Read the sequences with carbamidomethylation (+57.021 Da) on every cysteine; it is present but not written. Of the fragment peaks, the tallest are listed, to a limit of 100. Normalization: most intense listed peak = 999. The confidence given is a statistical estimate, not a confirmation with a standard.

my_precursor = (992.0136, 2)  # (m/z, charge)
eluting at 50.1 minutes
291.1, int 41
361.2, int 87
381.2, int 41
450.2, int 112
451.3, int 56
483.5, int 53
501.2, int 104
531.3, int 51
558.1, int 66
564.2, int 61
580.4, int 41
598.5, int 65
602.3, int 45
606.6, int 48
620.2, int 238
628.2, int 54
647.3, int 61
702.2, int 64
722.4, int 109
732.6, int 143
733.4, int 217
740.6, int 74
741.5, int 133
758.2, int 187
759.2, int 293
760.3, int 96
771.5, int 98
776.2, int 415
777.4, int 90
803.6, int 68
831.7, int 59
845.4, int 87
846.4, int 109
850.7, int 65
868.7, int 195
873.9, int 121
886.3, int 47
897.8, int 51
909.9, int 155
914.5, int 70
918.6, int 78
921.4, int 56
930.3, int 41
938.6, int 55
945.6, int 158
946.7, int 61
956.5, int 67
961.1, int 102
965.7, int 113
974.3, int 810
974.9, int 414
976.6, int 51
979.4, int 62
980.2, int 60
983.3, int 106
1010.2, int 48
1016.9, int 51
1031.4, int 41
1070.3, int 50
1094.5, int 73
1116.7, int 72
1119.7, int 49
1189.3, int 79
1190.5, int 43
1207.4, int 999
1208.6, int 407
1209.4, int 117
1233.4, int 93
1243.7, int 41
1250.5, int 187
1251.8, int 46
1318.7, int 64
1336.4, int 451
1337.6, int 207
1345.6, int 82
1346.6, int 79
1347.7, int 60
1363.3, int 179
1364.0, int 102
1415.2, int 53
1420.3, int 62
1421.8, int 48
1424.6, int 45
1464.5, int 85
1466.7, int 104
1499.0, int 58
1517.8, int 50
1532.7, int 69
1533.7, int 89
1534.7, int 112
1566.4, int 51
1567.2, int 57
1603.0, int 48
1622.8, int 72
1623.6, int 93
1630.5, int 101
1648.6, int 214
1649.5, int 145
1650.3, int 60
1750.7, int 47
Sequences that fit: {"CSLGTKEPTYLLGIDTSK": "99%"}
Formula: C86H143N21O30S | Theoretical neutral mass: 1982.0030 Da | Matched intensity: 50% | Bond coverage: 11 of 17 | Precursor neutral mass: 1982.013 Da
Explained peaks: 450.2 y4, 620.2 y6, 733.4 y7, 846.4 y8, 1207.4 y11, 1336.4 y12, 1464.5 y13, 1622.8 y15, 868.7 y16^2, 361.2 b3, 647.3 b6, 776.2 b7, 974.3 b9, 1250.5 b11, 1533.7 b14, 1648.6 b15, 602.3 y6-18, 1318.7 y12-18, 501.2 b5-18, 758.2 b7-18, 759.2 b7-17, 1233.4 b11-17, 1345.6 b12-18, 845.4 a8, 760.3 b7-17 M+1, 777.4 b7 M+1, 1337.6 y12 M+1, 1649.5 b15 M+1

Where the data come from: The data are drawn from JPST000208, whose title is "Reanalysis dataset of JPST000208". Sample species: Homo sapiens. Recorded for this sample: material: cultured cells; health: colorectal cancer; mixed cell lines: SW480 (non-metastatic) and SW620 (metastatic). Cleaved with trypsin. Instrument used: LTQ Orbitrap Velos. MS2 resolution: low (0.5 m/z tolerance).